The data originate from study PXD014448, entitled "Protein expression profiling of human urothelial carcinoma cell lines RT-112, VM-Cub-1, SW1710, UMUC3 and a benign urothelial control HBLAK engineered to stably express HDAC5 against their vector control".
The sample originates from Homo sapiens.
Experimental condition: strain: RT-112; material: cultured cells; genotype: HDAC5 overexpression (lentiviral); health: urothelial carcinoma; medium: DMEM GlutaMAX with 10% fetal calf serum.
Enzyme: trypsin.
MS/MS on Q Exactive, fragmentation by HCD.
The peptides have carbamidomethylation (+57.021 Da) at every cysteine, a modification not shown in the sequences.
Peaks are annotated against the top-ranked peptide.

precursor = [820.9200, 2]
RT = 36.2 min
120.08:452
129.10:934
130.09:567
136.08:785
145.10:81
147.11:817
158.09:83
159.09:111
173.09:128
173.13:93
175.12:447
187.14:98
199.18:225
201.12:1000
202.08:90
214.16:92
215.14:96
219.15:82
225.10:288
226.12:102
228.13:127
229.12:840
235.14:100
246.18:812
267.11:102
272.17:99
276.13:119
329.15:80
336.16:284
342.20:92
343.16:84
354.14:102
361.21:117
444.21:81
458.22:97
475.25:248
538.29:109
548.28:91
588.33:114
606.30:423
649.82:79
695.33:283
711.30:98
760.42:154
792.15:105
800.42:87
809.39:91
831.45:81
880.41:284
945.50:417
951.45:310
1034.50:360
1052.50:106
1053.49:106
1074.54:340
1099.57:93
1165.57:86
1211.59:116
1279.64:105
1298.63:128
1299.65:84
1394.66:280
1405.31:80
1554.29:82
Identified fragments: 120.08 is immonium F; 129.10 is y1-H2O; 130.09 is y1-NH3; 147.11 is y1; 606.30 is y9^2+; 649.82 is y10^2+; 695.33 is b6; 1074.54 is y8; 1211.59 is y9; 1298.63 is y10
Top hit: KVDSHQHQKMQFK - likely
Observed mass: 1639.825 Da